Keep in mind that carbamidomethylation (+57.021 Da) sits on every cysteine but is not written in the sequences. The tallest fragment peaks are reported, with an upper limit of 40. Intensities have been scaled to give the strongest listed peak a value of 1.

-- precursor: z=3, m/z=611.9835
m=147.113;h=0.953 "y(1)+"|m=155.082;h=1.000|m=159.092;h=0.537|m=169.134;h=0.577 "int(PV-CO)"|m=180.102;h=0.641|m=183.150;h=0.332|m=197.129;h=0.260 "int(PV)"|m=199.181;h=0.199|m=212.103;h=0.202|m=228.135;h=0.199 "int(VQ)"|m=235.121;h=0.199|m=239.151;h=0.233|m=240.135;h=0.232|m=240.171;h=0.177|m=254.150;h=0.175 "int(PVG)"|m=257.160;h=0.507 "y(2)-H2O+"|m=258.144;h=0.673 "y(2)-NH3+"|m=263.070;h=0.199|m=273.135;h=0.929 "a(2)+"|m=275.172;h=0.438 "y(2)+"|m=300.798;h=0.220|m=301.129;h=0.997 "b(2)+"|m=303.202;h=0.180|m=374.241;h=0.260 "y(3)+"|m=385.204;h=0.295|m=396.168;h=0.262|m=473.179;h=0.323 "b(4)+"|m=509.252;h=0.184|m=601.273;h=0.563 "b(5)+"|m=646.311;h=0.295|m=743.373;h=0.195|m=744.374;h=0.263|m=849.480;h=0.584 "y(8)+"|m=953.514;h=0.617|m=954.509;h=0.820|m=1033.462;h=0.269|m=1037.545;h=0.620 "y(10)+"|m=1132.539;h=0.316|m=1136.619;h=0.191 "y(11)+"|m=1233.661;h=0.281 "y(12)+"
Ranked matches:
#1 HYGDKPVGMGGTFLVQK, very strong
Molecular formula: C83H128N22O23S; Mass error: +2.4 ppm; Explained intensity: 52%; Bonds covered: 9 of 16; Residues the ladder does not order: H1-Y2, G3-D4, G8-M9, G10-L14

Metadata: The biological source of the sample is Rattus norvegicus. Experimental condition: strain: Sprague-Dawley; material: liver; treatment: none (standard diet alone); dose: 0 mg/kg body weight; medium: standard diet; time: 12 weeks. Protease for the digest: trypsin. Note that the data were acquired on Q Exactive with HCD fragmentation.